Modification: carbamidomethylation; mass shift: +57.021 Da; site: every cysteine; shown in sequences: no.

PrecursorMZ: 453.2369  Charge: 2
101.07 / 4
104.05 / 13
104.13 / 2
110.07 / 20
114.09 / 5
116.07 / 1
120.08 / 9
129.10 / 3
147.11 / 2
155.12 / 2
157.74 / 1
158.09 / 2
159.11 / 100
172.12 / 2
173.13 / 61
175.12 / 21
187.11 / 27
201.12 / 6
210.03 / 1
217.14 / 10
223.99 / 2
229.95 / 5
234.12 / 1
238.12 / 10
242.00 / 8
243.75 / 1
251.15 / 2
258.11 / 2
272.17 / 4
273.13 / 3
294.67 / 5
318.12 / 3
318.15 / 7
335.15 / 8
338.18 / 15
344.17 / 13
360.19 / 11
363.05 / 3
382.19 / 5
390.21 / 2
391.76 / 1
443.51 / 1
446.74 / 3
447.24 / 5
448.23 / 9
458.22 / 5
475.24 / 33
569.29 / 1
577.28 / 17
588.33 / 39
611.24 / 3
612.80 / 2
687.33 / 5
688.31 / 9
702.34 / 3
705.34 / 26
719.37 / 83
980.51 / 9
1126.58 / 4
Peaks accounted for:
  104.05 immonium M
  110.07 immonium H
  158.09 y1-NH3
  159.11 a2
  175.12 y1
  187.11 b2
  251.15 LH internal
  294.67 y4^2
  318.15 b3
  338.18 y2
  360.19 y5^2
  382.19 MLH internal
  458.22 y3-NH3
  475.24 y3
  588.33 y4
  702.34 y5-NH3
  719.37 y5
Match: SVMLHYR, probability 99%
Modifications: none
Molecular formula: C40H64N12O10S
Theoretical neutral mass: 904.4589 Da
Error: +0.4 ppm
Intensity explained: 59%
Bonds covered: 5 of 6
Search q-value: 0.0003
Protein's organism: Mus musculus
Observed mass: 904.459 Da

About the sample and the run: The specimen is from Mus musculus. The digestion used trypsin. The instrument in this experiment was Q Exactive HF. Charge deconvolution was applied to those fragments whose charge was readable.